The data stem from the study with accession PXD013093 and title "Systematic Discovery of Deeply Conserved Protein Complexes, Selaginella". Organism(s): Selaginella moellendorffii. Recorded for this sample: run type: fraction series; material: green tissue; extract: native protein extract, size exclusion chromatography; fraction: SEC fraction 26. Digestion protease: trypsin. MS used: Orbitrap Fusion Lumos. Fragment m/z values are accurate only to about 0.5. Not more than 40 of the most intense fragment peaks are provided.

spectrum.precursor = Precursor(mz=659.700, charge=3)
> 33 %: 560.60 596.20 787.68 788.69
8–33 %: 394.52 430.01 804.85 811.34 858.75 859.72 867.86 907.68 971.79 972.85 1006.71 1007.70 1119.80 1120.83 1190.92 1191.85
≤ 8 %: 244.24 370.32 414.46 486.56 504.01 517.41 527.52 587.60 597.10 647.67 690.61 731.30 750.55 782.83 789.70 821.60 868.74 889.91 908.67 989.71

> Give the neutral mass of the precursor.
Neutral mass: 1976.078 Da; formula: (m/z − 1.00728) × 3.

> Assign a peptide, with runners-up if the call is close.
GAAGLFFNEVLAPYLGIPK
Match confidence: near certain, 99%

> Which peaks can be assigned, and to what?
y7: 787.68
b11 2+: 560.60
b12 2+: 596.20
y7 isotope: 788.69
y7 2+: 394.52
b10: 1006.71
y8: 858.75
b17 2+: 867.86
b11: 1119.80
y9: 971.79
b12: 1190.92
y14 2+: 804.85
y8 2+: 430.01
b16 2+: 811.34
y8 isotope: 859.72
b9: 907.68
b10 isotope: 1007.70
b12 isotope: 1191.85
b11 isotope: 1120.83
y9 isotope: 972.85
b10 2+: 504.01
b5: 370.32
y16 2+: 889.91
y13 2+: 731.30
b15 2+: 782.83
b6: 517.41
y9 2+: 486.56
y2: 244.24
y6: 690.61
y5: 527.52
b9 isotope: 908.67
y4: 414.46
a8: 750.55
b10-NH3: 989.71

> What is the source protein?
Uncharacterized protein (SELMODRAFT_270213, D8QN88), residues 110 to 128 (not unique: other genes encoding it, 1).